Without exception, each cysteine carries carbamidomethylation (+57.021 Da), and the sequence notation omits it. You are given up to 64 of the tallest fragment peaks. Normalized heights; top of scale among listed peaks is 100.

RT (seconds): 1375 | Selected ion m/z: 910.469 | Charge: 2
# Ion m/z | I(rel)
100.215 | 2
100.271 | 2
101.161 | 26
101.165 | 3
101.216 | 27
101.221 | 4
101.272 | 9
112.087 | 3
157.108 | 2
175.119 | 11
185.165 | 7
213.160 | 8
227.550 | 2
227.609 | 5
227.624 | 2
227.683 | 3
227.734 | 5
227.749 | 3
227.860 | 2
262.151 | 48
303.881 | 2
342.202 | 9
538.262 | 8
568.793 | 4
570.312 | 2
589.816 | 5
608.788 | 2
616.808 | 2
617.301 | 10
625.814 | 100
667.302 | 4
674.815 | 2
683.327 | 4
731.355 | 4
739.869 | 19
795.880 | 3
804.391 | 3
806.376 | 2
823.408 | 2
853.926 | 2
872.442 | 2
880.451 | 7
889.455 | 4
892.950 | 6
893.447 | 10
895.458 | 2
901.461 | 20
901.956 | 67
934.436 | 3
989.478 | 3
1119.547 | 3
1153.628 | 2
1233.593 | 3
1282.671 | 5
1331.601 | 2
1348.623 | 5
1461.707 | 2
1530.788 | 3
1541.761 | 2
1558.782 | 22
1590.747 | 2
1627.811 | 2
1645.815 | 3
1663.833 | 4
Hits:
- LVEIDNGKQREFESR | 99%
Elemental formula: C77H126N24O27; Intensity explained: 73%; Cleavages seen: 11 of 14; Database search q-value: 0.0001; Protein match: Prelamin-A/C (LMNA, P02545); Neutral mass: 1818.923 Da
Fragment matches:
112.087,immonium R-NH3
157.108,y_1-H2O
175.119,y_1
185.165,a_2
213.160,b_2
262.151,y_2
342.202,b_3
538.262,y_4
568.793,y_9(2+)
570.312,b_5
616.808,y_10-H2O(2+)
617.301,y_10-NH3(2+)
625.814,y_10(2+)
667.302,y_5
674.815,y_11-NH3(2+)
683.327,y_11(2+)
731.355,y_12-NH3(2+)
739.869,y_12(2+)
795.880,y_13-NH3(2+)
804.391,y_13(2+)
806.376,y_6-NH3
823.408,y_6
853.926,y_14(2+)
901.461,precursor-H2O(2+)
901.956,precursor-NH3(2+)
934.436,y_7-NH3
1119.547,y_9-NH3
1153.628,b_10
1233.593,y_10-NH3
1282.671,b_11
1348.623,y_11-NH3
1461.707,y_12-NH3
1530.788,a_13
1541.761,b_13-NH3
1558.782,b_13
1590.747,y_13-NH3
1627.811,b_14-H2O
1645.815,b_14

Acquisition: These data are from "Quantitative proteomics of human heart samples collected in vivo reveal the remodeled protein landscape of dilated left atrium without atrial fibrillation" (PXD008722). Sample organism: Homo sapiens. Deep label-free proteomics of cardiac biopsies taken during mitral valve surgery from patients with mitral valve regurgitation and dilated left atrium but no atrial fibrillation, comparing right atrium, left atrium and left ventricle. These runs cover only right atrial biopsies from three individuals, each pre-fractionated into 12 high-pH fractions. Sample conditions: material: right atrium biopsy; clinical group: mitral valve regurgitation; fraction: 2. Protein digestion was performed with trypsin. Precursors were fragmented using HCD; instrument: Q Exactive.